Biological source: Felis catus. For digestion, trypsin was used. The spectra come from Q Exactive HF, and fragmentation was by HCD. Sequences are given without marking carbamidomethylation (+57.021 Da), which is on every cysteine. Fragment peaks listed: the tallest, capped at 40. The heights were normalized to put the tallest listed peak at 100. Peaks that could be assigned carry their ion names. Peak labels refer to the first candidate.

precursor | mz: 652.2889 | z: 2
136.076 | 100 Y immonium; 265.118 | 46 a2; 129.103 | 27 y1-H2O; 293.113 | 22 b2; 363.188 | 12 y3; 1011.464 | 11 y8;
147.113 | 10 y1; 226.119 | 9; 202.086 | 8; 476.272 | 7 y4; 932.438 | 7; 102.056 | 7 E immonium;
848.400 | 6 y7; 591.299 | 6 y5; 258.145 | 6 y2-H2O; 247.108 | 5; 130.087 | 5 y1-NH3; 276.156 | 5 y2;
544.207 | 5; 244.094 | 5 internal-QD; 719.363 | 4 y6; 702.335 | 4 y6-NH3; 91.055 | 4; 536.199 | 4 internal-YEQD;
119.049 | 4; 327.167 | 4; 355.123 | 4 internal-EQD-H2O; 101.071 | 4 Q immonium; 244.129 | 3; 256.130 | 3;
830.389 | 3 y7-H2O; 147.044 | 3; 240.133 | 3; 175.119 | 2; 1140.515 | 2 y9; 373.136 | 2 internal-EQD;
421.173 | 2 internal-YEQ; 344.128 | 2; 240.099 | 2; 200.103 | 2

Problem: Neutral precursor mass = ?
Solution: 1302.563 Da, found by subtracting 1.00728 from the m/z and multiplying the difference by 2.

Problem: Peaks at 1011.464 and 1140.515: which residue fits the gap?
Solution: The gap is 129.051, which matches glutamate (E), residue mass 129.043.

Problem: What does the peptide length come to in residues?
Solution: 10 residues.

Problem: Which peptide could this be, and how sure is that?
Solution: YEYEQDLSEK (secure)

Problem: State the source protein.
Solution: MICOS complex subunit MIC60 (IMMT, A0ABI7VZU1), residues 506 to 515.

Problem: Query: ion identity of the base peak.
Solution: m/z 136.076 is identified as Y immonium, representing the immonium ion of tyrosine.

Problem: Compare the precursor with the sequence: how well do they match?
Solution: That is an error of +1.3 ppm, since the calculated m/z is 652.2881.